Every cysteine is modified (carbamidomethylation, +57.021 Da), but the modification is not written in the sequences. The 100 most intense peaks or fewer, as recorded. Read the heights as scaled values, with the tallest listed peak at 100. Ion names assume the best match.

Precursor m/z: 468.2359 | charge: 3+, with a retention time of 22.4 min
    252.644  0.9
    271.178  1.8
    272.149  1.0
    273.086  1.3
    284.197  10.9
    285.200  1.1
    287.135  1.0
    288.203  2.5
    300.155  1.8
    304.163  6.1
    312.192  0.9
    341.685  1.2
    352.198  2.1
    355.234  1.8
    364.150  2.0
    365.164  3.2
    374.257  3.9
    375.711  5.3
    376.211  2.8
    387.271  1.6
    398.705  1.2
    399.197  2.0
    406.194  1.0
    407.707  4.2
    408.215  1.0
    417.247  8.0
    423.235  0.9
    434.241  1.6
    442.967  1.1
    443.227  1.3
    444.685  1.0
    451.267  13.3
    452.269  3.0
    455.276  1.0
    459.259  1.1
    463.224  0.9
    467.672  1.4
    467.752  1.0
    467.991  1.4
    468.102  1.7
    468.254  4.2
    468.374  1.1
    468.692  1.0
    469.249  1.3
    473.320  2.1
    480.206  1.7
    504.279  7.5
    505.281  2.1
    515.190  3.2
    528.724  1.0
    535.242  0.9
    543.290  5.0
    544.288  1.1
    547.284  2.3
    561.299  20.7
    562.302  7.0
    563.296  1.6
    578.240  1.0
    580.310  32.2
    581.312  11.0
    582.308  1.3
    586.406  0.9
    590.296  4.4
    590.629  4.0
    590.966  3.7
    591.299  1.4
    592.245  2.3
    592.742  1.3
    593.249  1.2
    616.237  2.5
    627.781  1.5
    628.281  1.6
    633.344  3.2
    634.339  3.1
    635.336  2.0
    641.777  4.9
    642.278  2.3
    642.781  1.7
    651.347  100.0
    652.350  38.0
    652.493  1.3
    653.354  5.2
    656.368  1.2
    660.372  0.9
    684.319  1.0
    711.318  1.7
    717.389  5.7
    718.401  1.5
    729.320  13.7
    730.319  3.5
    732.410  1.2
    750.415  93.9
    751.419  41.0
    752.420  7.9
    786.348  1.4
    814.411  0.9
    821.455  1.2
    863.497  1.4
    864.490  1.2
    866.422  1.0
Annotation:
m/z 304.16: y2 +ER
m/z 417.25: y3 +L
m/z 504.28: y4 +S
m/z 252.64: y4^2
m/z 561.30: y5 +G
m/z 352.20: b3 +LTH
m/z 729.32: b6 +FDD
m/z 365.16: b6^2
m/z 287.14: y2-17
m/z 543.29: y5-18
m/z 272.15: y5-18^2
m/z 656.37: y6-18
m/z 505.28: y4 isotope
m/z 544.29: y5-18 isotope
m/z 562.30: y5 isotope
m/z 730.32: b6 isotope
Plausible peptides:
1. LTHFDDLGSLER 99%
Molecular formula: C61H95N17O21 | Error: -2.1 ppm | Backbone bonds with an ion: 6 of 11 | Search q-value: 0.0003 | Precursor neutral mass: 1401.686 Da | Order taken from the database: L1-H3, F4-D6, E11-R12
Looks chimeric with: ALVAEYIR (2+, m/z 467.77): b3 284.20, y2 288.20, b4 355.23, y3 451.27, y4 580.31, y5 651.35, y6 750.42, y7 863.50

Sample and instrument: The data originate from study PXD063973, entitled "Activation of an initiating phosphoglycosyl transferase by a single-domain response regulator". In terms of species, the sample is from Myxococcus xanthus DK 1622. The sample: strain: DK1622 background; material: cells. Digestion was done with trypsin. Instrument and fragmentation method: Orbitrap Exploris 480, HCD.